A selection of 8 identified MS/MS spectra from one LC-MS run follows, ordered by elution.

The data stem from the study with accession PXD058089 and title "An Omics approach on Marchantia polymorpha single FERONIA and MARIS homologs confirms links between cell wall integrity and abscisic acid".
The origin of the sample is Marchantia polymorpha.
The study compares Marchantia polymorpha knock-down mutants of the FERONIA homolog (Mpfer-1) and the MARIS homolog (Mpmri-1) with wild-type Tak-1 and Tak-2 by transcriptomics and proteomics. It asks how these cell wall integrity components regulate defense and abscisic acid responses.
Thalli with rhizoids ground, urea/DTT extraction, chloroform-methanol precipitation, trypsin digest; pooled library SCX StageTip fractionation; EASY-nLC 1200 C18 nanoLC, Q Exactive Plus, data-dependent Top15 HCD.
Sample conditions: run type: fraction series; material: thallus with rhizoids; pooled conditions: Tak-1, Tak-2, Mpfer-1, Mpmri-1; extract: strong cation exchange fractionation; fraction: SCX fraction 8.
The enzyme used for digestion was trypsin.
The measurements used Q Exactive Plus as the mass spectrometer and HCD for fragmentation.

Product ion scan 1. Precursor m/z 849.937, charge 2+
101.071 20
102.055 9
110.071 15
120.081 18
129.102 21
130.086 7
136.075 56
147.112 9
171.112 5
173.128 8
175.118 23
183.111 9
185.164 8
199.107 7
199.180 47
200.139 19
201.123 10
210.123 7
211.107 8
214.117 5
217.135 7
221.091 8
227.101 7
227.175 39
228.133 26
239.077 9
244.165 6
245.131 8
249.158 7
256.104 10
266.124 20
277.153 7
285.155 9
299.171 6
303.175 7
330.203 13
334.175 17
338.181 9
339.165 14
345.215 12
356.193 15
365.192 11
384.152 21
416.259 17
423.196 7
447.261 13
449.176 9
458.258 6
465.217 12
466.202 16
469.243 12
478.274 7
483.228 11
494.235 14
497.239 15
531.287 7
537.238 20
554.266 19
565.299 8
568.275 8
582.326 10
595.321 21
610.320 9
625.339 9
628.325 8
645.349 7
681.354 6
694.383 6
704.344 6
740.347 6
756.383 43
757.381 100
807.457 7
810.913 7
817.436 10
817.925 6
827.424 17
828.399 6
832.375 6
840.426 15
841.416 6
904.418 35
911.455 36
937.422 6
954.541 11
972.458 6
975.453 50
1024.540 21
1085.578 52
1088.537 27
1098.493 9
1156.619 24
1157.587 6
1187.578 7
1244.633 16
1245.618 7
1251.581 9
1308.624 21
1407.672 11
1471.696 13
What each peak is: 175.12 y1, 303.18 y2, 416.26 y3, 531.29 y4, 757.38 y6, 904.42 y7, 975.45 y8, 1088.54 y9, 1308.62 y11, 1471.70 y12, 227.18 b2, 447.26 b4, 610.32 b5, 740.35 y6-NH3, 911.46 y8-CH4SO, 1024.54 y9-CH4SO, 199.18 a2, 582.33 a5, 817.44 prec-CH4SO++, 840.43 prec-H2O++, 334.18 internal LYG, 384.15 internal YGY, 497.24 internal LYGY, 101.07 imm Q, 102.06 imm E, 136.08 imm Y
Call: ILYGYLAM[Oxidation]PEDIQR at M+1 (confidence 0.99)

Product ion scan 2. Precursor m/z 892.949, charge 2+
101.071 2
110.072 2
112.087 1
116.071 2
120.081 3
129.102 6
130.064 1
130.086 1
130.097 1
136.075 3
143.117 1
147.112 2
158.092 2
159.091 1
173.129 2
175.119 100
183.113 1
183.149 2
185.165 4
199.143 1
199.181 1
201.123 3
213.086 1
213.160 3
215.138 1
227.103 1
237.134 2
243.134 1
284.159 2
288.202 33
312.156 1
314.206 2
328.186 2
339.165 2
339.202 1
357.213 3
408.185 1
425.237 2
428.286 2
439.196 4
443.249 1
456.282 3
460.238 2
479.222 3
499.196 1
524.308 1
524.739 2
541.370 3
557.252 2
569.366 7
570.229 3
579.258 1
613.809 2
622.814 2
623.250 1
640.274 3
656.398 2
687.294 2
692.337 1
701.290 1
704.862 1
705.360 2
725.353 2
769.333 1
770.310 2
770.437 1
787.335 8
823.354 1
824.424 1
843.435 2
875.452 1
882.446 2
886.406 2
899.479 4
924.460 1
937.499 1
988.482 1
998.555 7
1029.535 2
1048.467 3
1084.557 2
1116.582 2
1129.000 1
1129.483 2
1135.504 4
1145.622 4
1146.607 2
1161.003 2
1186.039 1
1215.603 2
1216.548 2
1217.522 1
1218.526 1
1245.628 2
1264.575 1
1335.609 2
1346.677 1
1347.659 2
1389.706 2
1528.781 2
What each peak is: 175.12 y1, 288.20 y2, 439.20 y3, 640.27 y5, 787.34 y6, 886.41 y7, 1129.48 y9, 357.21 b3, 456.28 b4, 569.37 b5, 656.40 b6, 770.44 b7, 899.48 b8, 998.56 b9, 1145.62 b10, 1346.68 b12, 158.09 y1-NH3, 623.25 y5-NH3, 769.33 y6-H2O, 770.31 y6-NH3, 339.20 b3-H2O, 882.45 b8-NH3, 428.29 a4, 541.37 a5, 173.13 internal IS-CO, 183.11 internal IS-H2O, 185.17 internal VI-CO, 201.12 internal IS, 213.16 internal VI, 328.19 internal LDV, 112.09 imm R-NH3, 120.08 imm F
Call: KLDVISNEVFSNC[Trioxidation]LR (confidence 0.90)

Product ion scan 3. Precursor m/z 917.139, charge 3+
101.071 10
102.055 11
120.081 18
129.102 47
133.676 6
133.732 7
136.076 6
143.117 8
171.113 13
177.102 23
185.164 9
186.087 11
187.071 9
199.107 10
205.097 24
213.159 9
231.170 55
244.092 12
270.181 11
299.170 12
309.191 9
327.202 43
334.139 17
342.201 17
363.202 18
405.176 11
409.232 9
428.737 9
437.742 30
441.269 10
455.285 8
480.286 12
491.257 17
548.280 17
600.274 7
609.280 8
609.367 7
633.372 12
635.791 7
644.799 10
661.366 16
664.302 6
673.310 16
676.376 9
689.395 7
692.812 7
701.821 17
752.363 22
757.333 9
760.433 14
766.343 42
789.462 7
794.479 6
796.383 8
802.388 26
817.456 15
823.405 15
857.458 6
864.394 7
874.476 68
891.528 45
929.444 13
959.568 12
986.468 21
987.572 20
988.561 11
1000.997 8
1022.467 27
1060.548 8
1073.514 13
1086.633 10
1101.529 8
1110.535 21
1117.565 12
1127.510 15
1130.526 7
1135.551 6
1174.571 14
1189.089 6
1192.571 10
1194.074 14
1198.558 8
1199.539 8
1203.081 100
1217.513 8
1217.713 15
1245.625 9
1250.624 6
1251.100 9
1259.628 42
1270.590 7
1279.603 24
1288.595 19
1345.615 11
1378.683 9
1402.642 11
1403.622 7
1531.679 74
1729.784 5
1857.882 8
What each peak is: 231.17 y2, 794.48 y8, 891.53 y9, 1217.71 y12, 609.37 y12++, 205.10 b2, 334.14 b3, 405.18 b4, 752.36 b7, 823.41 b8, 986.47 b9, 1073.51 b10, 1130.53 b11, 609.28 b12++, 1288.60 b13, 644.80 b13++, 1345.62 b14, 673.31 b14++, 1402.64 b15, 701.82 b15++, 1531.68 b16, 766.34 b16++, 1729.78 b18, 1857.88 b19, 929.44 b19++, 1110.54 b23++, 1174.57 b24++, 1203.08 b25++, 1259.63 b26++, 213.16 y2-H2O, 1199.54 b12-H2O, 600.27 b12-H2O++, 1270.59 b13-H2O, 635.79 b13-H2O++, 664.30 b14-H2O++, 692.81 b15-H2O++, 757.33 b16-H2O++, 1101.53 b23-H2O++, 1194.07 b25-H2O++, 1250.62 b26-H2O++, 1251.10 b26-NH3++, 177.10 a2, 143.12 internal GL-CO, 171.11 internal GL, 186.09 internal QG, 187.07 internal GE, 199.11 internal PT, 244.09 internal GGE, 270.18 internal GLV, 299.17 internal QGL, 309.19 internal PTK-H2O, 327.20 internal PTK, 363.20 internal PPPA, 491.26 internal PPPAQ, 548.28 internal PPPAQG, 101.07 imm Q, 102.06 imm E, 120.08 imm F, 136.08 imm Y
Call: GFEAPLHAYSGSAGGEPTKPPPAQGLVL at M+1 (confidence 0.99)

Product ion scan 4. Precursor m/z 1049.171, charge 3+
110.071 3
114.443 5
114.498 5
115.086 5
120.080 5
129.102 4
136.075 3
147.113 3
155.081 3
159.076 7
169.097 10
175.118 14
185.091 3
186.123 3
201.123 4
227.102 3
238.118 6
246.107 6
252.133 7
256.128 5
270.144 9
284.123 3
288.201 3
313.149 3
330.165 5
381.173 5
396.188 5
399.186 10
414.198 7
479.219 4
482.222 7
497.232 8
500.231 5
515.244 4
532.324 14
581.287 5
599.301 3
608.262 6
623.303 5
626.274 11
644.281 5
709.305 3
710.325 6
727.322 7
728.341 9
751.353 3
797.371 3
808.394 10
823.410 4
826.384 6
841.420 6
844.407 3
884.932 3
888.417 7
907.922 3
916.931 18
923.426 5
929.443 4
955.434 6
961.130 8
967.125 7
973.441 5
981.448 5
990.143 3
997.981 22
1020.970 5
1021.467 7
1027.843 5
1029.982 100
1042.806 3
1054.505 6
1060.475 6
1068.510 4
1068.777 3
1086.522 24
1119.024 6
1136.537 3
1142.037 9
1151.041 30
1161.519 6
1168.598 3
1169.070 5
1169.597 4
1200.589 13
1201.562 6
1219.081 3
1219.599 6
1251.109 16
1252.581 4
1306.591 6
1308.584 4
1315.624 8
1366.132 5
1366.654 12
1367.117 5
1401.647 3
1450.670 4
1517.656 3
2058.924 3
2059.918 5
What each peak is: 175.12 y1, 288.20 y2, 532.32 y4, 808.39 y6, 923.43 y7, 1060.48 y8, 1161.52 y9, 1308.58 y10, 888.42 y14++, 916.93 y15++, 981.45 y16++, 2058.92 y17, 1029.98 y17++, 1151.04 y19++, 1200.59 y20++, 1251.11 y21++, 1315.62 y22++, 1366.13 y23++, 1401.65 y24++, 967.13 y25+++, 159.08 b2, 246.11 b3, 414.20 b5, 515.24 b6, 644.28 b7, 844.41 b9, 973.44 b10, 1086.52 b11, 1169.07 b22++, 710.33 y11-NH3++, 884.93 y15-CH4SO++, 907.92 y15-H2O++, 997.98 y17-CH4SO++, 1020.97 y17-H2O++, 1021.47 y17-NH3++, 1142.04 y19-H2O++, 1306.59 y22-H2O++, 396.19 b5-H2O, 497.23 b6-H2O, 626.27 b7-H2O, 727.32 b8-H2O, 826.38 b9-H2O, 955.43 b10-H2O, 1068.51 b11-H2O, 1042.81 prec-H2O+++, 155.08 internal GP, 169.10 internal PA, 185.09 internal SP, 201.12 internal TV, 227.10 internal PE, 238.12 internal SPA-H2O, 252.13 internal PAT-H2O, 256.13 internal SPA, 270.14 internal PAT, 284.12 internal PEG, 313.15 internal GSPA, 330.17 internal ETV, 381.17 internal PEGP, 399.19 internal PATE, 500.23 internal PATET, 599.30 internal PATETV, 623.30 internal PEGPLE, 110.07 imm H, 120.08 imm F, 2059.92 y17 13C
Call: TGSPATETVELPEGPLEQFTHDM[Oxidation]EPFLR at M+1 (confidence 0.99)

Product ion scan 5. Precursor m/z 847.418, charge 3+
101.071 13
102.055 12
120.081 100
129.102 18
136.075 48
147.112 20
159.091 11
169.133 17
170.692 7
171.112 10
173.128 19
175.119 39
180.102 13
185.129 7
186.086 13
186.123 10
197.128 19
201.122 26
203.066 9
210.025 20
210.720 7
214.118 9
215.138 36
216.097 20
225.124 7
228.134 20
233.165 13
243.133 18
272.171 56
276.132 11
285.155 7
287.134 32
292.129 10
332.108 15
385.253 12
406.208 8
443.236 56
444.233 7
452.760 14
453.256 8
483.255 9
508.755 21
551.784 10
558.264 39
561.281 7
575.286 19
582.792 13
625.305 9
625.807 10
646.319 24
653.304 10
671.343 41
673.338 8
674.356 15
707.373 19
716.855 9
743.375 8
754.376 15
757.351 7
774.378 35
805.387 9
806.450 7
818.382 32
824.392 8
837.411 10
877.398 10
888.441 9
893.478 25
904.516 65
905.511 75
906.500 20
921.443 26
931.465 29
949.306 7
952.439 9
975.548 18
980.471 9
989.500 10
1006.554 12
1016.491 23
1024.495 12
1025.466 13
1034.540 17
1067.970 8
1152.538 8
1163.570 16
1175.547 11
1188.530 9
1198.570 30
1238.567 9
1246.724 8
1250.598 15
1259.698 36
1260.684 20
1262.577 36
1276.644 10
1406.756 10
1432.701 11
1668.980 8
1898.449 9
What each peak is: 175.12 y1, 272.17 y2, 443.24 y4, 558.26 y5, 671.34 y6, 818.38 y7, 931.47 y8, 1262.58 y11, 243.13 b2, 888.44 b8, 508.76 b9++, 1163.57 b10, 1276.64 b11, 1198.57 y11-CH4SO, 225.12 b2-H2O, 707.37 b7-H2O, 673.34 b12-H2O++, 102.06 a1, 215.14 a2, 332.11 internal SDE, 483.26 internal PKDAA, 646.32 internal PKDAAY, 101.07 imm Q, 120.08 imm F, 136.08 imm Y
Call: ELPKDAAYQFISDELM[Oxidation]LDGNPR at M+2 (confidence 0.90)

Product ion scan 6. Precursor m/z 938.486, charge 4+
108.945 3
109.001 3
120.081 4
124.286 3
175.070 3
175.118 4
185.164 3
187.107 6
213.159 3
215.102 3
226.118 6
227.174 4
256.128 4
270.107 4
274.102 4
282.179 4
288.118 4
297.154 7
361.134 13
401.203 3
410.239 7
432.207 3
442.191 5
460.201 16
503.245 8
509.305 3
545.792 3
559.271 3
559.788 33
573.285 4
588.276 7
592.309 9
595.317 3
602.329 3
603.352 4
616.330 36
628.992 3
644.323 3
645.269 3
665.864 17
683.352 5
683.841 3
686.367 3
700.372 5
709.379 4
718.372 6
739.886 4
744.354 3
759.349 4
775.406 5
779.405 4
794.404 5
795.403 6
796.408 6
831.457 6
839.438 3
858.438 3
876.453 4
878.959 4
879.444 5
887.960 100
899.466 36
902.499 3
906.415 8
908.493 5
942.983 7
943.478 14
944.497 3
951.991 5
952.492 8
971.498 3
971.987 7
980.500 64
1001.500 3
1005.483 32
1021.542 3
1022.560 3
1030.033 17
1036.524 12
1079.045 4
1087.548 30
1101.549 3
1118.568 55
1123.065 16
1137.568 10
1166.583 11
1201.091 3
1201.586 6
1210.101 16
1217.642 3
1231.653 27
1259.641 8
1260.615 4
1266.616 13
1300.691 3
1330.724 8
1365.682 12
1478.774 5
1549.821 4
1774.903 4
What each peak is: 175.12 y1, 899.47 y8, 1036.52 y9, 1137.57 y10, 1266.62 y11, 1365.68 y12, 1478.77 y13, 739.89 y13++, 775.41 y14++, 839.44 y15++, 1774.90 y16, 887.96 y16++, 592.31 y16+++, 951.99 y17++, 980.50 y18++, 1030.03 y19++, 1087.55 y20++, 1123.07 y21++, 1166.58 y22++, 1210.10 y23++, 1259.64 y24++, 288.12 b3, 401.20 b4, 644.32 b6, 759.35 b7, 906.42 b8, 1005.48 b9, 503.25 b9++, 1118.57 b10, 559.79 b10++, 1231.65 b11, 616.33 b11++, 1330.72 b12, 665.86 b12++, 709.38 b13++, 878.96 y16-H2O++, 879.44 y16-NH3++, 942.98 y17-H2O++, 943.48 y17-NH3++, 971.50 y18-H2O++, 971.99 y18-NH3++, 1201.09 y23-H2O++, 1201.59 y23-NH3++, 270.11 b3-H2O, 1101.55 b10-NH3, 700.37 b13-H2O++, 779.41 b15-H2O++, 175.07 internal SS, 185.16 internal VL-CO, 187.11 internal VS, 213.16 internal VL, 215.10 internal DV, 226.12 internal QP, 227.17 internal LI, 274.10 internal SAD, 297.15 internal PQA, 361.13 internal SSAD, 410.24 internal PQAI, 509.31 internal PQAIV, 120.08 imm F, 952.49 y17++ 13C
Call: DTALDKDFVLIVSSADVGQPQAIVETHPTLGNNQR at M+2 (confidence 0.99)

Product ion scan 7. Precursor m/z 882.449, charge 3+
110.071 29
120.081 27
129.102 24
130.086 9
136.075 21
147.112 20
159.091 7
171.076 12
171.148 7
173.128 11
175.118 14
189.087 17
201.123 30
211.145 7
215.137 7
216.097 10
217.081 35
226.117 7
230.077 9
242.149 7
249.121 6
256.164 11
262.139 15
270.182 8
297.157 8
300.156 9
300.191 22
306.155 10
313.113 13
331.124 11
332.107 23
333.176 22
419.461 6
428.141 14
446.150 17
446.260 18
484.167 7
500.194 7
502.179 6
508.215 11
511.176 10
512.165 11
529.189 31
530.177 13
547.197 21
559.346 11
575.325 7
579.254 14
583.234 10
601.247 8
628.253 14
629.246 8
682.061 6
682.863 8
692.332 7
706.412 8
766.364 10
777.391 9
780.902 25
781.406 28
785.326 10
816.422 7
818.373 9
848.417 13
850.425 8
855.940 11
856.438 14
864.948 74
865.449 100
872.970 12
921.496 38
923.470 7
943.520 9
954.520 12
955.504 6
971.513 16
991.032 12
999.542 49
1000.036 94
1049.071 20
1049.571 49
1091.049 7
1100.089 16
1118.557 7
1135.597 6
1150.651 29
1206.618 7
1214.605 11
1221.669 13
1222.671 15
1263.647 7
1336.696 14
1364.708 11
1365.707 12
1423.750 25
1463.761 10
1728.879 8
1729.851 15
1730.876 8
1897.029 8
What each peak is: 147.11 y1, 262.14 y2, 333.18 y3, 446.26 y4, 559.35 y5, 706.41 y6, 954.52 y8, 1150.65 y10, 1221.67 y11, 1336.70 y12, 1423.75 y13, 780.90 y14++, 816.42 y15++, 1728.88 y16, 864.95 y16++, 921.50 y17++, 999.54 y19++, 1049.07 y20++, 217.08 b2, 332.11 b3, 446.15 b4, 547.20 b5, 129.10 y1-H2O, 130.09 y1-NH3, 855.94 y16-H2O++, 856.44 y16-NH3++, 991.03 y19-NH3++, 428.14 b4-H2O, 529.19 b5-H2O, 530.18 b5-NH3, 628.25 b6-H2O, 629.25 b6-NH3, 785.33 b8-NH3, 189.09 a2, 173.13 internal TV-CO, 201.12 internal TV, 211.15 internal LP, 216.10 internal NT, 230.08 internal DN, 249.12 internal FT, 256.16 internal VGV, 270.18 internal GVL, 300.16 internal LAD, 306.16 internal PAH, 313.11 internal DNT-H2O, 331.12 internal DNT, 508.22 internal PAHSD, 579.25 internal PAHSDA, 110.07 imm H, 120.08 imm F, 781.41 y14++ 13C, 865.45 y16++ 13C, 1000.04 y19++ 13C, 1049.57 y20++ 13C, 1222.67 y11 13C
Call: TDDNTVGVLPAHSDAPVFTFLLADK at M+2 (confidence 0.99)

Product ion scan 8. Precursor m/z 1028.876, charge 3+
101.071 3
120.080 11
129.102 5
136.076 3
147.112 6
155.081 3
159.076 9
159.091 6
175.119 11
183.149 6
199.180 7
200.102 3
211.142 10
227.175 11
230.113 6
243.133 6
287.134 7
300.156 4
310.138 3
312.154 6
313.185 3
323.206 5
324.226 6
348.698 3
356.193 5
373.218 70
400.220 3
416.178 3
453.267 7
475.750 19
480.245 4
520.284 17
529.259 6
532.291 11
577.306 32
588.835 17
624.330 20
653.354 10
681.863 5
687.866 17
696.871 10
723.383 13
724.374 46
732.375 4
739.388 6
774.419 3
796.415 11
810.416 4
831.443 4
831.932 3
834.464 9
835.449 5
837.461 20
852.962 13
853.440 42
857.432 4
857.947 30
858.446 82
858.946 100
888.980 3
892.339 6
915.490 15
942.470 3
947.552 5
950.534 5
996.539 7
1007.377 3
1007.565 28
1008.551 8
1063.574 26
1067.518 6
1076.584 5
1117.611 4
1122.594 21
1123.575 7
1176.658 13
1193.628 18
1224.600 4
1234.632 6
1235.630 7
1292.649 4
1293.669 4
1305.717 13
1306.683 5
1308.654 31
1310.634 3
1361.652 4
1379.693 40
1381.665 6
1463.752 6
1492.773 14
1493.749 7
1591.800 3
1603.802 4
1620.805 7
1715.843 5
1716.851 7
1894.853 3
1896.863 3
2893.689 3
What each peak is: 175.12 y1, 373.22 y3, 520.28 y4, 577.31 y5, 724.37 y6, 837.46 y7, 950.53 y8, 1007.57 y9, 1122.59 y10, 1193.63 y11, 1308.65 y12, 1379.69 y13, 1492.77 y14, 159.08 b2, 230.11 b3, 853.44 b9, 475.75 b10++, 1063.57 b11, 532.29 b11++, 1176.66 b12, 588.84 b12++, 653.35 b13++, 696.87 b14++, 796.42 b16++, 852.96 b17++, 356.19 y3-NH3, 1603.80 y15-NH3, 687.87 b14-H2O++, 723.38 b15-H2O++, 183.15 internal PI-CO, 199.18 internal II-CO, 200.10 internal AQ, 211.14 internal PI, 227.18 internal II, 243.13 internal IE, 287.13 internal SAQ, 300.16 internal LAD, 312.15 internal DVP, 313.19 internal PKS, 323.21 internal PPK, 324.23 internal PII, 400.22 internal SAQL, 416.18 internal ESAQ, 453.27 internal PIIE, 624.33 internal PPKSDV, 101.07 imm Q, 120.08 imm F
Call: TGAPPKSDVPIIESAQLADADGLIFGFPTR at M+1 (confidence 0.99)